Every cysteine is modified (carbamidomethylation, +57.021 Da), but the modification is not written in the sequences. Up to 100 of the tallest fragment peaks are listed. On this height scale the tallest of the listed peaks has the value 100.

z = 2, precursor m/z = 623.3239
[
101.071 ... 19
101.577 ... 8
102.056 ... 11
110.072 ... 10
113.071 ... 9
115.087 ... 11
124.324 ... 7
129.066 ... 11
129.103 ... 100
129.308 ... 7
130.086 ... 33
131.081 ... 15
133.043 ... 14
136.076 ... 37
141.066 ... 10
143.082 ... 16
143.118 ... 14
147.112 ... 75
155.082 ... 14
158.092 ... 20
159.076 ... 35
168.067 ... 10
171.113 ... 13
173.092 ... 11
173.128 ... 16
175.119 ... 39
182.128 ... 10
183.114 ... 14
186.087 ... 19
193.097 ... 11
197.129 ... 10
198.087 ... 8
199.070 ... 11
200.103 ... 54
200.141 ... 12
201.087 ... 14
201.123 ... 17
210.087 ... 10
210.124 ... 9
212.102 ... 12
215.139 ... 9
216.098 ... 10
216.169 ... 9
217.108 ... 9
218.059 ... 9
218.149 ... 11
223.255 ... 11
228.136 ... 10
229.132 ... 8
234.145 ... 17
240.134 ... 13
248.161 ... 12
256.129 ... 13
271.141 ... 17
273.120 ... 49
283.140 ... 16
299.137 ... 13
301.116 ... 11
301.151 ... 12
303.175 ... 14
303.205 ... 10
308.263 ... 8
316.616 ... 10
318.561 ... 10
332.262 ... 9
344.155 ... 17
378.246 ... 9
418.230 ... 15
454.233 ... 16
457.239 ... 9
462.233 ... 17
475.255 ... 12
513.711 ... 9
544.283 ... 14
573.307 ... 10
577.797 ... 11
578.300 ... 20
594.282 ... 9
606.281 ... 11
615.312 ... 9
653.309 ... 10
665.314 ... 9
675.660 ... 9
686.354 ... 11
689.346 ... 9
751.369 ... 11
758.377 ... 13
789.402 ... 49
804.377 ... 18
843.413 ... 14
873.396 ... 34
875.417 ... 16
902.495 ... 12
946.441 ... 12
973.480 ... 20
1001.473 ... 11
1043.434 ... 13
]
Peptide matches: {"ASNALGDAKDGVK": "99%"}
Modifications: none | Elemental formula: C51H88N16O20 | Matched intensity: 29% | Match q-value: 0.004 | Observed mass: 1244.633 Da | Stretches of unproven order: A1-S2, G6-K9, G11-V12
Fragment ions: 147.112 is y1 | 303.205 is y3 | 418.230 is y4 | 789.402 is y8 | 902.495 is y9 | 544.283 is y11++ | 159.076 is b2 | 273.120 is b3 | 344.155 is b4 | 457.239 is b5 | 129.103 is y1-H2O | 130.086 is y1-NH3 | 141.066 is b2-H2O | 131.081 is a2
Probably co-isolated: VSNAADDVEGAAK, 2+, precursor 623.80. Ions: 218.149 is y2 | 301.151 is b3 | 689.346 is y7 | 804.377 is y8 | 946.441 is y10

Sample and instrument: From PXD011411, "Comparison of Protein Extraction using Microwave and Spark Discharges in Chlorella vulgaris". Material from Chlorella vulgaris was analysed. Digestion enzyme: trypsin. Tandem mass spectra were obtained on Q Exactive by means of HCD fragmentation.